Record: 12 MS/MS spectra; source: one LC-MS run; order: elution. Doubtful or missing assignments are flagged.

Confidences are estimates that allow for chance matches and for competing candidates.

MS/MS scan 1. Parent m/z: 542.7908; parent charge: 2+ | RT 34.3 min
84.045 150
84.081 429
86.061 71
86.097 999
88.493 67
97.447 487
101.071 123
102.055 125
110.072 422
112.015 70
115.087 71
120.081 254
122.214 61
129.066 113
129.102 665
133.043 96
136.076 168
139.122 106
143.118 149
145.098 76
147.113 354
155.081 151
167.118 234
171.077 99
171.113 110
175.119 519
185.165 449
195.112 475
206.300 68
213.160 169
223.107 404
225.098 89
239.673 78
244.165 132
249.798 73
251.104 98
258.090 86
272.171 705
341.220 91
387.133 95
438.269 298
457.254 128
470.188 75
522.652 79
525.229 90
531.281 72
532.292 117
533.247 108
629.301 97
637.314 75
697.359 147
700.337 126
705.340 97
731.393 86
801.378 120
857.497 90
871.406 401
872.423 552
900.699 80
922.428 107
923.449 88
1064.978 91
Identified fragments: 175.119 = y1 +R; 272.171 = y2 +P; 457.254 = y4 +GQ; 629.301 = y6 +GN[Deamidated]; 700.337 = y7 +A; 801.378 = y8 +T; 872.423 = y9 +A; 213.160 = b2 +IV; 438.269 = b5-H2O; 185.165 = a2; 84.045 = imm Q-NH3; 86.097 = imm L/I; 101.071 = imm Q
Candidate: IVATAGN[Deamidated]GQPR
Probability: 0.95
Formula: C45H77N15O16
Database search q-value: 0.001
From protein: Mitogen-activated protein kinase kinase kinase 7 (Map3k7, Q62073)

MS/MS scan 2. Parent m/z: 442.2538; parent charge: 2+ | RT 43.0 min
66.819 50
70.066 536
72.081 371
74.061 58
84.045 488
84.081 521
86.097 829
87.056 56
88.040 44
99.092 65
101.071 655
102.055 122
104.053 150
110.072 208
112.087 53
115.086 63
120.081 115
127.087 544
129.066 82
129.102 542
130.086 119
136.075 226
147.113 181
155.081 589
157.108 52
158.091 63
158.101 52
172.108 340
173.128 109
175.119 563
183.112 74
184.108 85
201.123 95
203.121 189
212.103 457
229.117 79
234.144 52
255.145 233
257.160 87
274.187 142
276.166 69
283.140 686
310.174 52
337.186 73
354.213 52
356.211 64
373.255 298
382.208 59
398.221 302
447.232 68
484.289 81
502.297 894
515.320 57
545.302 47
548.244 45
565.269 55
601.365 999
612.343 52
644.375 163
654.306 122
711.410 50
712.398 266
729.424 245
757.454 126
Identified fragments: 175.119 = y1 +R; 274.187 = y2 +V; 373.255 = y3 +V; 502.297 = y4 +E; 601.365 = y5 +V; 729.424 = y6 +Q; 155.081 = b2 +[Delta:H(2)C(2)]-AG; 283.140 = b3 +Q; 382.208 = b4 +V; 157.108 = y1-H2O; 158.091 = y1-NH3; 257.160 = y2-NH3; 484.289 = y4-H2O; 711.410 = y6-H2O; 712.398 = y6-NH3; 356.211 = y6-H2O++; 70.066 = a1; 127.087 = a2; 255.145 = a3; 354.213 = a4; 201.123 = internal VE-CO; 229.117 = internal VE; 72.081 = imm V; 84.045 = imm E-H2O; 101.071 = imm Q; 102.055 = imm E; 112.087 = imm R-NH3
Candidate: [Delta:H(2)C(2)]-AGQVEVVR
Probability: 0.90
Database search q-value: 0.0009
From protein: Ankyrin-2 (Ank2, Q8C8R3)

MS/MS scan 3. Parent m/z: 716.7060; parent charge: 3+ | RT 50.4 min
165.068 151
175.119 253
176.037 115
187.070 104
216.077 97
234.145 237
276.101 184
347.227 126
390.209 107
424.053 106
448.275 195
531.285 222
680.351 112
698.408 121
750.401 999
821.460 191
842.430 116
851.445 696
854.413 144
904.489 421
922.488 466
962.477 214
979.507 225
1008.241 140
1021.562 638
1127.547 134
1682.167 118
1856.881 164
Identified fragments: 234.145 = y2 +SK; 347.227 = y3 +L; 448.275 = y4 +T; 851.445 = y9; 979.507 = y10 +Q; 750.401 = b8; 821.460 = b9 +A; 922.488 = b10 +T; 1021.562 = b11 +V; 962.477 = y10-NH3; 904.489 = b10-H2O; 276.101 = internal M[Oxidation]Q
Candidate: KPPPATGTATVM[Oxidation]QTGSSATLSK picked at isotope +1
Probability: 0.90
Formula: C90H155N25O33S
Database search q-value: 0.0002
From protein: Neuron navigator 1 (Nav1, Q8CH77)

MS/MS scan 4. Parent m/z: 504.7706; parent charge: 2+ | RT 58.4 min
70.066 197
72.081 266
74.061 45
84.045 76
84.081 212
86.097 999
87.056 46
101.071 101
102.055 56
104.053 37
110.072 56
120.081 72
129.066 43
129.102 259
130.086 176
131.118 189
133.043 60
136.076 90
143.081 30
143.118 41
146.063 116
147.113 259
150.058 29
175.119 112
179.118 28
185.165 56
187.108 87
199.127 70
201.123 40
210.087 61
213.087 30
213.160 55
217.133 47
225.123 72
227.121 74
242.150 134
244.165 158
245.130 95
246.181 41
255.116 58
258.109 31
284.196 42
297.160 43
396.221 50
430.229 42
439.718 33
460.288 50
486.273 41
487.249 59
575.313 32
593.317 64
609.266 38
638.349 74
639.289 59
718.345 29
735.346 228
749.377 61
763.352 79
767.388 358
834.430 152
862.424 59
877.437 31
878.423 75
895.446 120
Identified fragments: 147.113 = y1 +K; 246.181 = y2 +V; 638.349 = y6; 767.388 = y7 +E; 895.446 = y8 +Q; 242.150 = b2 +LQ; 763.352 = b7; 862.424 = b8 +V; 129.102 = y1-H2O; 130.086 = y1-NH3; 749.377 = y7-H2O; 877.437 = y8-H2O; 878.423 = y8-NH3; 439.718 = y8-NH3++; 225.123 = b2-NH3; 834.430 = a8; 129.066 = internal GA; 258.109 = internal QE; 72.081 = imm V; 84.045 = imm E-H2O; 84.081 = imm K-NH3; 86.097 = imm L/I; 101.071 = imm Q; 102.055 = imm E
Candidate: LQELEGAVK with a sodium ion in place of a proton (+21.982 Da); the site is not settled
Probability: 0.90
From protein: Myosin-10 (Myh10, Q61879)

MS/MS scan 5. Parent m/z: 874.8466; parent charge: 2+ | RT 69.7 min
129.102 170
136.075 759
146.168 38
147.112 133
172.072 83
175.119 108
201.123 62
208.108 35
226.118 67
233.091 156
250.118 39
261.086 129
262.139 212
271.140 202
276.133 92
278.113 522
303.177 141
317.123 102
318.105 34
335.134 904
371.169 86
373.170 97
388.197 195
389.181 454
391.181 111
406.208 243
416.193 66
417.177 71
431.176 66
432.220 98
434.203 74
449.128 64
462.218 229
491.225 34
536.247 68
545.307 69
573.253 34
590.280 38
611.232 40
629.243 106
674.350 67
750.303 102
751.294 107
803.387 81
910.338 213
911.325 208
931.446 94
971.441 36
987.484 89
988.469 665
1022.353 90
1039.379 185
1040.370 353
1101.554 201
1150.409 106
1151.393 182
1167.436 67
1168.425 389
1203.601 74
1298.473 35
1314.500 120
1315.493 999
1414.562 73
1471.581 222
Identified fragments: 147.112 = y1 +K; 262.139 = y2 +D; 391.181 = y3 +E; 462.218 = y4 +A; 751.294 = y6 +C[Carbamidomethyl]Q[Deamidated]; 911.325 = y7 +C[Carbamidomethyl]; 1040.370 = y8 +E; 1168.425 = y9 +Q; 1315.493 = y10 +F; 1414.562 = y11 +V; 1471.581 = y12 +G; 278.113 = b2 +YN; 335.134 = b3 +G; 434.203 = b4 +V; 129.102 = y1-H2O; 373.170 = y3-H2O; 573.253 = y5-H2O; 1022.353 = y8-H2O; 1150.409 = y9-H2O; 1151.393 = y9-NH3; 1298.473 = y10-NH3; 261.086 = b2-NH3; 317.123 = b3-H2O; 318.105 = b3-NH3; 416.193 = b4-H2O; 417.177 = b4-NH3; 250.118 = a2; 406.208 = a4; 172.072 = internal NG; 271.140 = internal NGV; 276.133 = internal FQ; 136.075 = imm Y
Candidate: YNGVFQEC[Carbamidomethyl]C[Carbamidomethyl]Q[Deamidated]AEDK
Probability: 0.65
Close rivals: YNGVFQ[Deamidated]EC[Carbamidomethyl]C[Carbamidomethyl]QAEDK (0.25); other (0.10)
Same sequence; the site is what is uncertain.
From protein: Albumin (ALB, P02769)

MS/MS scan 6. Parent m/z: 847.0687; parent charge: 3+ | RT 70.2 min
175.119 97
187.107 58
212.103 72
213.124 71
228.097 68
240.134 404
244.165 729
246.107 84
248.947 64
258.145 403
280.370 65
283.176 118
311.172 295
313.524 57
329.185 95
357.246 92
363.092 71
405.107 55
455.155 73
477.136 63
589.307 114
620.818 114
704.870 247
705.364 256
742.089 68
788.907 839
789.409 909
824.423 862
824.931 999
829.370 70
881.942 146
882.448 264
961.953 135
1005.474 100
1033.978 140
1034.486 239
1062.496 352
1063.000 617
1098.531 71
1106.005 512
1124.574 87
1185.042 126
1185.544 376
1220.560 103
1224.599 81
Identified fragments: 589.307 = y5; 620.818 = y10++; 704.870 = y12++ +PA; 788.907 = y14++ +PA; 824.423 = y15++ +A; 881.942 = y16++ +D; 961.953 = y17++ +C[Carbamidomethyl]; 1005.474 = y18++ +S; 1033.978 = y19++ +G; 1062.496 = y20++ +G; 1106.005 = y21++ +S; 1185.042 = y23++ +SA; 1220.560 = y24++ +A; 258.145 = b3 +VAS; 329.185 = b4 +A; 240.134 = b3-H2O; 311.172 = b4-H2O; 228.097 = internal SAS-H2O; 246.107 = internal SAS; 363.092 = internal SC[Carbamidomethyl]D; 789.409 = y14++ 13C; 824.931 = y15++ 13C; 882.448 = y16++ 13C; 1034.486 = y19++ 13C; 1063.000 = y20++ 13C
Candidate: VASASGGSC[Carbamidomethyl]DAPAPAPFNHRPGRPY
Probability: 0.99
Formula: C109H163N35O34S
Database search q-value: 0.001
From protein: Drebrin (Dbn1, Q9QXS6)
Peptide ends: one end was not made by the enzyme

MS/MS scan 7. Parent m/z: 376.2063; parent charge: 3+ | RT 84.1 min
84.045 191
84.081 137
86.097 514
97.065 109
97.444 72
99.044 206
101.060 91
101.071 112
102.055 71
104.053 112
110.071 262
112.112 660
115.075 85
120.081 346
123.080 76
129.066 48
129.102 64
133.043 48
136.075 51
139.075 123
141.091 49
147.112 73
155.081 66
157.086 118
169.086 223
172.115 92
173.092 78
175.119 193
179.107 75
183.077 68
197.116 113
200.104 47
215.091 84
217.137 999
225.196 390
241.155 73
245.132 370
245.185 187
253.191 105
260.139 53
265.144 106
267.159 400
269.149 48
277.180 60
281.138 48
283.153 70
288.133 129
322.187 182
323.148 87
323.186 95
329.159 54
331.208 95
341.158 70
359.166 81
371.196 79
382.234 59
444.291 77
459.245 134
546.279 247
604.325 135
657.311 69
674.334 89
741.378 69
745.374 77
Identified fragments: 175.119 = y1 +R; 322.187 = y2 +F; 459.245 = y3 +H; 546.279 = y4 +S; 674.334 = y5 +Q; 745.374 = y6 +A; 253.191 = b2 +[Delta:H(2)C(2)]-LL; 382.234 = b3 +E; 657.311 = y5-NH3; 329.159 = y5-NH3++; 112.112 = a1; 225.196 = a2; 84.045 = imm E-H2O; 86.097 = imm L/I; 101.071 = imm Q; 102.055 = imm E; 110.071 = imm H; 120.081 = imm F
Candidate: [Delta:H(2)C(2)]-LLEAQSHFR
Probability: 0.85
Close rivals: other (0.15)
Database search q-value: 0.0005
From protein: Spectrin alpha chain, non-erythrocytic 1 (Sptan1, P16546)

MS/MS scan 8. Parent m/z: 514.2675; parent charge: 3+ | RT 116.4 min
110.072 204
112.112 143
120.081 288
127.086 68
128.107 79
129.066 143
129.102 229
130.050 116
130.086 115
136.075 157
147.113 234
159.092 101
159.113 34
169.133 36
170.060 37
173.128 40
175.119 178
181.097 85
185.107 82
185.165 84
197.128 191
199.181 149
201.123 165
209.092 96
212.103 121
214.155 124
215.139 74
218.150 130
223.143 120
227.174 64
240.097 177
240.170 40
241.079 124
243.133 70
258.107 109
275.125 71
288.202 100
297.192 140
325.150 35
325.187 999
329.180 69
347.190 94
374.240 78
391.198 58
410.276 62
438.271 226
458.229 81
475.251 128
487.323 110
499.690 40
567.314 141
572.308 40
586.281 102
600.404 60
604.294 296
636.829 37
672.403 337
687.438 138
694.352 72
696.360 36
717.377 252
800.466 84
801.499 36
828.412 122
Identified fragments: 147.113 = y1 +K; 218.150 = y2 +A; 347.190 = y3 +E; 475.251 = y4 +Q; 604.294 = y5 +E; 717.377 = y6 +L; 197.128 = b2 +[Delta:H(2)C(2)]-IG; 325.187 = b3 +Q; 438.271 = b4 +L; 567.314 = b5 +E; 696.360 = b6 +E; 129.102 = y1-H2O; 130.086 = y1-NH3; 201.123 = y2-NH3; 329.180 = y3-H2O; 458.229 = y4-NH3; 586.281 = y5-H2O; 828.412 = y7-NH3; 112.112 = a1; 169.133 = a2; 297.192 = a3; 410.276 = a4; 215.139 = internal LE-CO; 240.097 = internal EQ-H2O; 243.133 = internal LE; 258.107 = internal EQ
Candidate: [Delta:H(2)C(2)]-IGQLEEQLEQEAK
Probability: 0.90
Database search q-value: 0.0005
From protein: Myosin-10 (Myh10, Q61879)

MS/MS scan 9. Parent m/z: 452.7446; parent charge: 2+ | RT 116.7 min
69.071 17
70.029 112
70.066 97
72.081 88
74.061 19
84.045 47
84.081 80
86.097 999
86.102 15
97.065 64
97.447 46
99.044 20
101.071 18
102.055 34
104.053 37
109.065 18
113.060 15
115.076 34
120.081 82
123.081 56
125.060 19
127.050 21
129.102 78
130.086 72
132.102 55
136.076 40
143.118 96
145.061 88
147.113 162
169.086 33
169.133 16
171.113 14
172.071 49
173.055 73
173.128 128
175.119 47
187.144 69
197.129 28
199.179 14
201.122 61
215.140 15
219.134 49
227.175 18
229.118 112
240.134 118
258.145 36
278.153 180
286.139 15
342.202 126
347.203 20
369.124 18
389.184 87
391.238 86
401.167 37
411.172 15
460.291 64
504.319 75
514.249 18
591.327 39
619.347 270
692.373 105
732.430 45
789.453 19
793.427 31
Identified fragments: 147.113 = y1 +K; 278.153 = y2 +M; 391.238 = y3 +L; 504.319 = y4 +L; 619.347 = y5 +D; 732.430 = y6 +I; 789.453 = y7 +G; 173.055 = b2 +N[Deamidated]G; 286.139 = b3 +I; 401.167 = b4 +D; 514.249 = b5 +L; 129.102 = y1-H2O; 130.086 = y1-NH3; 145.061 = a2; 258.145 = a3; 143.118 = internal GI-CO; 171.113 = internal GI; 199.179 = internal LL-CO; 201.122 = internal ID-CO; 227.175 = internal LL; 229.118 = internal ID; 342.202 = internal IDL; 84.081 = imm K-NH3; 86.097 = imm L/I; 104.053 = imm M
Candidate: N[Deamidated]GIDLLMK
Probability: 0.99
Formula: C39H69N9O13S
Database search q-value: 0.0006
From protein: Actin-related protein 2/3 complex subunit 5-like protein (Arpc5l, Q9D898)

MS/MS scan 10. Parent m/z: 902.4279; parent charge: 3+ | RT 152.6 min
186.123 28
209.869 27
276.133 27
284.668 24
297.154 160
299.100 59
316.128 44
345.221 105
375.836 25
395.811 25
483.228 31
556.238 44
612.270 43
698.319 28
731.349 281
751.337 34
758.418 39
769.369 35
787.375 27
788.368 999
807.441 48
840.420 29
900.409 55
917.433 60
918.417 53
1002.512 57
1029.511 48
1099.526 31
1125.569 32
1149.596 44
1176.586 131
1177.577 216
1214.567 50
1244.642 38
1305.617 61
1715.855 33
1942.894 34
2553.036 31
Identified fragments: 345.221 = y3 +GIR; 731.349 = y6 +PC[Carbamidomethyl]E; 788.368 = y7 +G; 1029.511 = y9 +QI; 1176.586 = y10 +F; 1305.617 = y11 +E; 787.375 = b8; 918.417 = b9 +M; 1214.567 = b12 +PAQ; 769.369 = b8-H2O; 900.409 = b9-H2O; 276.133 = internal FQ; 297.154 = internal PAQ; 316.128 = internal WE; 612.270 = internal PAQWE
Candidate: ITGTN[Deamidated]AEVMPAQWEFQIGPC[Carbamidomethyl]EGIR
Probability: 0.75
Close rivals: other (0.25)

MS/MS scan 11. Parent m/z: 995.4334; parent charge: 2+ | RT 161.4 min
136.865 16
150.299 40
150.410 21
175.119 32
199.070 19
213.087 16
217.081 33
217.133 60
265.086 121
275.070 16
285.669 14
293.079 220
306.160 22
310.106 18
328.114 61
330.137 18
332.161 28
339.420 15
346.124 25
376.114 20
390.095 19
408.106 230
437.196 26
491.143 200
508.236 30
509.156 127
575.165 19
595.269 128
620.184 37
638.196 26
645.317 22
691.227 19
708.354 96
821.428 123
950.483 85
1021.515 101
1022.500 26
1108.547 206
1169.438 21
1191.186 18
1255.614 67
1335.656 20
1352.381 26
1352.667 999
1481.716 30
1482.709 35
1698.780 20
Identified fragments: 175.119 = y1 +R; 306.160 = y2 +M; 437.196 = y3 +M; 508.236 = y4 +A; 595.269 = y5 +S; 708.354 = y6 +L; 821.428 = y7 +L; 950.483 = y8 +E; 1021.515 = y9 +A; 1108.547 = y10 +S; 1255.614 = y11 +F; 1352.667 = y12 +P; 1481.716 = y13 +E; 293.079 = b2 +M[Dioxidation]E; 408.106 = b3 +D; 509.156 = b4 +T; 638.196 = b5 +E; 1169.438 = b10; 1335.656 = y12-NH3; 275.070 = b2-H2O; 390.095 = b3-H2O; 491.143 = b4-H2O; 620.184 = b5-H2O; 265.086 = a2; 199.070 = internal DT-H2O; 217.081 = internal DT; 328.114 = internal EDT-H2O; 332.161 = internal PFS; 346.124 = internal EDT; 1482.709 = y13 13C
Candidate: M[Dioxidation]EDTEPFSAELLSAMMR
Probability: 0.85
Close rivals: other (0.15)
Formula: C82H132N20O31S3
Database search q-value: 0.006
From protein: Guanine nucleotide-binding protein G(o) subunit alpha (Gnao1, P18872)

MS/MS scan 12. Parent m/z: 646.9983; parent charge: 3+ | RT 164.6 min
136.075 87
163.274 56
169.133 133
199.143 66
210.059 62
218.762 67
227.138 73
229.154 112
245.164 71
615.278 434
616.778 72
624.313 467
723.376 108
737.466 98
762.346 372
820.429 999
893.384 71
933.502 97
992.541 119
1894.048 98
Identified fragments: 624.313 = y6; 723.376 = y7 +V; 820.429 = y8 +P; 933.502 = y9 +L; 227.138 = b2 +[Acetyl]-LA; 615.278 = b5 +MQE; 762.346 = b6 +F; 893.384 = b7 +M; 199.143 = a2
Candidate: [Acetyl]-LAMQEFMILPVGASSFR
Probability: 0.90
Formula: C88H139N21O24S2
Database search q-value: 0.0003

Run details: Origin (species): Mus musculus. The sample: material: whole brain lysate immunoprecipitate; treatment: anti-Gαo IP, GTPγS; dose: 100 µM nucleotide; extract: gel plug in-gel tryptic digest. The peptides come from proteins digested with trypsin. For these measurements the instrument was Q Exactive Plus and fragmentation was done by HCD.